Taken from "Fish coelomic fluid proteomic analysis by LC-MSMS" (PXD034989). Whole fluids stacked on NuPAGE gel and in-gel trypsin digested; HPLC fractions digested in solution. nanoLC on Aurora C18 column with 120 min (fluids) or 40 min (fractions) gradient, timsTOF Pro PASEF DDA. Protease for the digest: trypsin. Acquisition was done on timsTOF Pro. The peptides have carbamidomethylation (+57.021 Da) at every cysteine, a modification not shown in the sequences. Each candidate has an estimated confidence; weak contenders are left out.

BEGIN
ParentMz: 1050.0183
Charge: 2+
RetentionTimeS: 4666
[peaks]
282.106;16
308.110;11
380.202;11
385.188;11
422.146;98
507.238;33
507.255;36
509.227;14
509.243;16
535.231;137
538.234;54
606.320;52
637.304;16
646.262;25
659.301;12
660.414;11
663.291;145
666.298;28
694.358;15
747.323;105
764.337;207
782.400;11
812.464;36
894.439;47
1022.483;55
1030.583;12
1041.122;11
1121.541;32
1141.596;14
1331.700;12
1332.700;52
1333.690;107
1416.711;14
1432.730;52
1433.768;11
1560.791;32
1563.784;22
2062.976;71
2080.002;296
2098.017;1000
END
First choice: CFNFKAPLVEAESVQTMK
P(correct): 90%
Competing matches: none found
Mods: only the fixed ones
Monoisotopic mass: 2098.0227 Da
Precursor error: -0.3 ppm
Explained intensity: 10%
Cleavages seen: 7 of 17
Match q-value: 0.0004
Stretches of unproven order: C1-F2, F4-A6, P7-L8, E10-S13, Q15-K18
What each peak is: b2 at 308.110 | b3 at 422.146 | y4 at 507.255 | y5 at 606.320 | y9 at 1022.483 | y10 at 1121.541 | y12 at 1331.700